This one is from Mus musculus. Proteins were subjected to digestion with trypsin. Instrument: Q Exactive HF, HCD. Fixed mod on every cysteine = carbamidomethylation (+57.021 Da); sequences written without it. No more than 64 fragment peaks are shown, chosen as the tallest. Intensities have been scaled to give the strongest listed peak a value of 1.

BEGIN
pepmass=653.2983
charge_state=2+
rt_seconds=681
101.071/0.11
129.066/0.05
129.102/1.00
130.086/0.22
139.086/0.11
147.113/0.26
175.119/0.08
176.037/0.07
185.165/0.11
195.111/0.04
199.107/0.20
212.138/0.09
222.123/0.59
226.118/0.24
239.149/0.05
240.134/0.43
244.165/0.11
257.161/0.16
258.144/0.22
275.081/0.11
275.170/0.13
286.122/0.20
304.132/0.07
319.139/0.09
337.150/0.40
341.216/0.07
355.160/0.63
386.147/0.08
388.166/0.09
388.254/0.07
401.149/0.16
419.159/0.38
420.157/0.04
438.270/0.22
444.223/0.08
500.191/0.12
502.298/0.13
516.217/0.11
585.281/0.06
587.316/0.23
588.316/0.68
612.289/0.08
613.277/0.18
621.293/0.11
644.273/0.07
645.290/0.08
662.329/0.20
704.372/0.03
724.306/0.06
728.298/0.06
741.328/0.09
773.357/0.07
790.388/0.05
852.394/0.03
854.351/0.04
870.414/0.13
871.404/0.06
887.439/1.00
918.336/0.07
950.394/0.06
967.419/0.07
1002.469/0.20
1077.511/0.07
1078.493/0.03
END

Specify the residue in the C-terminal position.
That is lysine (K).

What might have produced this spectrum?
(+27.99)-M(+15.99)KDPQCNLQK, 90%

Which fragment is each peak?
101.07 imm. Q, 129.10 y1-18, 130.09 y1-17, 147.11 y1, 176.04 b1, 240.13 b2-64, 257.16 y2-18, 258.14 y2-17, 275.17 y2, 286.12 b2-18, 304.13 b2, 355.16 b3-64, 386.15 internal PQC, 388.17 internal CNL, 388.25 y3, 401.15 b3-18, 419.16 b3, 444.22 y7^2, 500.19 internal PQCN, 502.30 y4, 516.22 b4, 613.28 internal PQCNL, 644.27 b5, 662.33 y5, 741.33 internal PQCNLQ, 773.36 y6-17, 790.39 y6, 870.41 y7-17, 887.44 y7, 918.34 b7, 1002.47 y8

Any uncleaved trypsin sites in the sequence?
1; cleavage was missed after K2.